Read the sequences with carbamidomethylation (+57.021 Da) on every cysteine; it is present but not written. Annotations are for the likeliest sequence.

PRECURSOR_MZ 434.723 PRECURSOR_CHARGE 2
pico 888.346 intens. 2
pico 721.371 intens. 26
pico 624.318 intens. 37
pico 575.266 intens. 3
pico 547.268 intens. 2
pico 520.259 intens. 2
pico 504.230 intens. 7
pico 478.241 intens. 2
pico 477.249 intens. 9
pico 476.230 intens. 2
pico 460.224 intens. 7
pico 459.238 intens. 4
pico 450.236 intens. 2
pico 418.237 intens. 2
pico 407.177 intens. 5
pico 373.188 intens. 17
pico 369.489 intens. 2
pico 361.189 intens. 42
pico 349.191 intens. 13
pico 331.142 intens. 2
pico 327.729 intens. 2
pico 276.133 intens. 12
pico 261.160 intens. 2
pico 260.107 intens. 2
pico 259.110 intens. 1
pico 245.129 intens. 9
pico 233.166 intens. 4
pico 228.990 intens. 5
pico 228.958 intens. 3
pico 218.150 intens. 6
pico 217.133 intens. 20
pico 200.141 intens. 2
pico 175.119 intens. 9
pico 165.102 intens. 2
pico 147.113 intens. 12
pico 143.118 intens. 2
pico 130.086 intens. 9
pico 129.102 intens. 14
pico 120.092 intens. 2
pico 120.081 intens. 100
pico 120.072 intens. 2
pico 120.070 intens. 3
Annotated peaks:
mz,ion
147.113,y1
218.150,y2
349.191,y3
477.249,y4
624.318,y5
721.371,y6
361.189,y6++
245.129,b2
520.259,b4
129.102,y1-H2O
130.086,y1-NH3
200.141,y2-H2O
459.238,y4-H2O
460.224,y4-NH3
217.133,a2
260.107,int QM
276.133,int FQ
331.142,int QMA
373.188,int PFQ
407.177,int FQM
504.230,int PFQM
575.266,int PFQMA
120.081,Imm-F
Proposed peptide: FPFQMAK
Probability correct: 0.99
Also possible: none
Modifications: none
Chemical formula: C42H61N9O9S
Calculated monoisotopic mass: 867.4313 Da
Share of listed intensity explained: 88%
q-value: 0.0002
Observed mass: 867.431 Da

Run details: Recorded for this sample: organism: Metallosphaera javensis; material: whole cells; treatment: none (host monoculture). Proteins were proteolysed with trypsin. The instrument in this experiment was Orbitrap Exploris 480; ions were fragmented by HCD.